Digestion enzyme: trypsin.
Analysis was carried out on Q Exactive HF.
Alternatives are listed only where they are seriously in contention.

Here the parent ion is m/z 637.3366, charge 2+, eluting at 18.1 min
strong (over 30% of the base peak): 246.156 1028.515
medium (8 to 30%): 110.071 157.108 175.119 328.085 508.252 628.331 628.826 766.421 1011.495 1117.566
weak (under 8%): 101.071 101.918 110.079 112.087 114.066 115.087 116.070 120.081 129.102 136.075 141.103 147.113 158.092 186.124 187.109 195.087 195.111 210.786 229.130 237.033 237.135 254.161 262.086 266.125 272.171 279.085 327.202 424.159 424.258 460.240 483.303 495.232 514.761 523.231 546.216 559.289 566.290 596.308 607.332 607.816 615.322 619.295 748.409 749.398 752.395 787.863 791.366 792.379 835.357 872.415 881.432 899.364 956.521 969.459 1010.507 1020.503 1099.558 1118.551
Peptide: RPTKPADFDAR, very high, 99%
Mods: none | Calculated monoisotopic mass: 1272.6575 Da | Explained intensity: 75% | Observed mass: 1272.659 Da | Order taken from the database: P5-D7, F8-D9
Interpreted peaks: 175.12 -> y(1) +R; 246.16 -> y(2) +A; 508.25 -> y(4) +FD; 791.37 -> y(7) +PAD; 460.24 -> y(8)²⁺ +K; 1020.50 -> y(9) +T; 1117.57 -> y(10) +P; 559.29 -> y(10)²⁺; 254.16 -> b(2) +RP; 483.30 -> b(4) +TK; 766.42 -> b(7) +PAD; 1028.52 -> b(9) +FD; 514.76 -> b(9)²⁺; 1099.56 -> b(10) +A; 157.11 -> y(1)-H2O; 158.09 -> y(1)-NH3; 229.13 -> y(2)-NH3; 237.14 -> b(2)-NH3; 748.41 -> b(7)-H2O; 749.40 -> b(7)-NH3; 1010.51 -> b(9)-H2O; 1011.50 -> b(9)-NH3; 628.33 -> precursor-H2O²⁺; 628.83 -> precursor-NH3²⁺; 327.20 -> internal-PTK; 424.26 -> internal-PTKP; 546.22 -> internal-PADFD; 112.09 -> immonium R-NH3; 120.08 -> immonium F